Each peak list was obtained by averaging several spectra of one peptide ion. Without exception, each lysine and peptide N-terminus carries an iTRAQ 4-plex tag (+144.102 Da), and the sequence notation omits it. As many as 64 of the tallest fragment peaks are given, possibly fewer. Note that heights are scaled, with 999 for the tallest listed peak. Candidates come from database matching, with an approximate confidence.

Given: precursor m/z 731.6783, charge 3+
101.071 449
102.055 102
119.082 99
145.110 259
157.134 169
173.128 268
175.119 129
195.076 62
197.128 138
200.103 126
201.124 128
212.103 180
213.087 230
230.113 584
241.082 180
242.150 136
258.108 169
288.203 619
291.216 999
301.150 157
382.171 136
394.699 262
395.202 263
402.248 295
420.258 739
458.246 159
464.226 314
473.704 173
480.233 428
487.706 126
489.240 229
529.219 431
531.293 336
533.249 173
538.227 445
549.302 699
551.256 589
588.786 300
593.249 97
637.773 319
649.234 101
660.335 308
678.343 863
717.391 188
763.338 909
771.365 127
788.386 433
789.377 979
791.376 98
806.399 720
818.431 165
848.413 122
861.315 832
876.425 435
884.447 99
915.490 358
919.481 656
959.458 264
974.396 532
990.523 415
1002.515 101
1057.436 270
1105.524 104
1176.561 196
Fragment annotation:
- 101.071: imm(Q)
- 102.055: imm(E)
- 145.110: intact tag
- 200.103: QA internal
- 212.103: TQ-18 internal
- 213.087: PD internal
- 230.113: TQ internal
- 242.150: LQ internal
- 258.108: QE internal
- 291.216: y1
- 301.150: TQA internal
- 394.699: y5-18^2
- 395.202: b2
- 402.248: y2-18
- 420.258: y2
- 464.226: b3-98
- 531.293: y3-18
- 549.302: y3
- 551.256: b4-98
- 649.234: b4
- 660.335: y4-18
- 678.343: y4
- 763.338: b6-98
- 788.386: y5-18
- 789.377: y5-17
- 806.399: y5
- 861.315: b6
- 876.425: b7-98
- 919.481: y6
- 974.396: b7
- 990.523: y7
- 1057.436: b8-18
- 1105.524: b9-98
- 1176.561: b10-98
Shortlist:
- SYS(ph)SPDITQALQEEEK | low, 50%
- SYSS(ph)PDITQALQEEEK | low, 45%
- S(ph)YSSPDITQALQEEEK | very low, 5%
Source protein: Ubiquitin carboxyl-terminal hydrolase 8 (Usp8, Q80U87); Species: Mus musculus

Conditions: The sample comes from Mus musculus. MS/MS fragmentation: HCD.